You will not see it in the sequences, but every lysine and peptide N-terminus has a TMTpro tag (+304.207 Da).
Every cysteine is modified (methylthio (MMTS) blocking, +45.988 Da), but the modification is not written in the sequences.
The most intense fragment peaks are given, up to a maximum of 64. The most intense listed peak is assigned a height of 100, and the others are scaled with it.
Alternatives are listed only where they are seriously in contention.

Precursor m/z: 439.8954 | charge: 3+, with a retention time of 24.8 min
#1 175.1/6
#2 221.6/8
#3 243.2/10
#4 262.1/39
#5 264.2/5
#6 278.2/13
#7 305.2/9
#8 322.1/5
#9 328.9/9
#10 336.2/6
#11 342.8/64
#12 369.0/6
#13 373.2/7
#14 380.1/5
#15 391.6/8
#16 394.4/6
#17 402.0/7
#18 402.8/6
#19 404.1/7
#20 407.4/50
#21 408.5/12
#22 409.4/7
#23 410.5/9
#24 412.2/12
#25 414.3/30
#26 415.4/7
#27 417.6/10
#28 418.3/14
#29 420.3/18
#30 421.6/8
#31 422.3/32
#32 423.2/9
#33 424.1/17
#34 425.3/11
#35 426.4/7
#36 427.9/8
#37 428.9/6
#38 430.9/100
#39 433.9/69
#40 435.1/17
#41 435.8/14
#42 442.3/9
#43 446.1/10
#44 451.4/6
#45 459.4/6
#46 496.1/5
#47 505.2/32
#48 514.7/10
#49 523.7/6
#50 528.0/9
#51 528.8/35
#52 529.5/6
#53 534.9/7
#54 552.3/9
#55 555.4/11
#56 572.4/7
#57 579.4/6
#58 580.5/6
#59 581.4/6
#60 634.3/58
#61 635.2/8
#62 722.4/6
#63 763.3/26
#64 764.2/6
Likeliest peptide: HIEEGGESR - 0.99
Modified residues: only the fixed ones; Elemental formula: C48[13C]7H89N15[15N]2O20; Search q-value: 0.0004; Protein's organism: Homo sapiens; Residues the ladder does not order: G6-E7
Assignments: y1 +R (175.1); y2 +S (262.1); y5 +GGE (505.2); y6 +E (634.3); y7 +E (763.3); b1 +H (442.3); b1^2 (221.6); b2 +I (555.4); b2^2 (278.2); b3^2 +E (342.8); b4^2 +E (407.4); b5^2 +G (435.8); b7^2 +GE (528.8); b8^2 +S (572.4); a1 (414.3); prec-18^3 (433.9); y6 isotope (635.2); y7 isotope (764.2)

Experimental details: The sample is from Homo sapiens. Protease for the digest: trypsin. Note that the data were acquired on Orbitrap Fusion Lumos with CID fragmentation. Low-resolution MS/MS; allow 0.5 m/z on fragment masses.